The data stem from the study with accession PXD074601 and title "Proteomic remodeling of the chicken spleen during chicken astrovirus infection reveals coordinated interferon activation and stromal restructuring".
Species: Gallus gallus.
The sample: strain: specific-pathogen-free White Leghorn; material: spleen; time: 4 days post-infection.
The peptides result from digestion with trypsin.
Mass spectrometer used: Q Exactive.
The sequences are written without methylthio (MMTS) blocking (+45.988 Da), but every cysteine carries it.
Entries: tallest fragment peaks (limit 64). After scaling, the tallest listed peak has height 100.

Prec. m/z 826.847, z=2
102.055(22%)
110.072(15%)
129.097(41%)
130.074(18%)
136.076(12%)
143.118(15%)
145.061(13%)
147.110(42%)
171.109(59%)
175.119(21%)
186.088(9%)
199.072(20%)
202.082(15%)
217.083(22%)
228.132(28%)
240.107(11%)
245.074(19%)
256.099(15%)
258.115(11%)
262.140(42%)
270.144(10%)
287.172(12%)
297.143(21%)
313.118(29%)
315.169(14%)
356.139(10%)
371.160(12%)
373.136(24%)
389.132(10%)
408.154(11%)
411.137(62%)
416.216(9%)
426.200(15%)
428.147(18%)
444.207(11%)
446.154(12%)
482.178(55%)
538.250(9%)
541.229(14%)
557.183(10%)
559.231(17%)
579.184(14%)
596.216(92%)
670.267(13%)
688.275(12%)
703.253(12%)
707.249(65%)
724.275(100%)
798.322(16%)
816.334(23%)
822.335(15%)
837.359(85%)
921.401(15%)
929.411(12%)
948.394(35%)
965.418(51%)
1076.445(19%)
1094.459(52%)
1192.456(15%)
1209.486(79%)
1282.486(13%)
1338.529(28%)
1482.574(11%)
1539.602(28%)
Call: LGGSEDEQIQNACDK
Confidence: confident
PTMs: only the fixed ones; Cleavages seen: 14 of 14; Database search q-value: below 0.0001
What each peak is:
* 102.055 = E immonium
* 143.118 = a2
* 145.061 = int GS
* 147.110 = y1
* 171.109 = b2
* 186.088 = int NA
* 199.072 = int SE-H2O
* 202.082 = int GGS
* 217.083 = int SE
* 228.132 = b3
* 262.140 = y2
* 287.172 = a4
* 315.169 = b4
* 373.136 = int DEQ
* 389.132 = int GSED
* 411.137 = y3
* 416.216 = a5
* 426.200 = b5-H2O
* 444.207 = b5
* 482.178 = y4
* 541.229 = b6-H2O
* 559.231 = b6
* 579.184 = y5-NH3
* 596.216 = y5
* 670.267 = b7-H2O
* 688.275 = b7
* 707.249 = y6-NH3
* 724.275 = y6
* 798.322 = b8-H2O
* 816.334 = b8
* 837.359 = y7
* 929.411 = b9
* 948.394 = y8-NH3
* 965.418 = y8
* 1076.445 = y9-H2O
* 1094.459 = y9
* 1192.456 = y10-NH3
* 1209.486 = y10
* 1338.529 = y11
* 1482.574 = y13
* 1539.602 = y14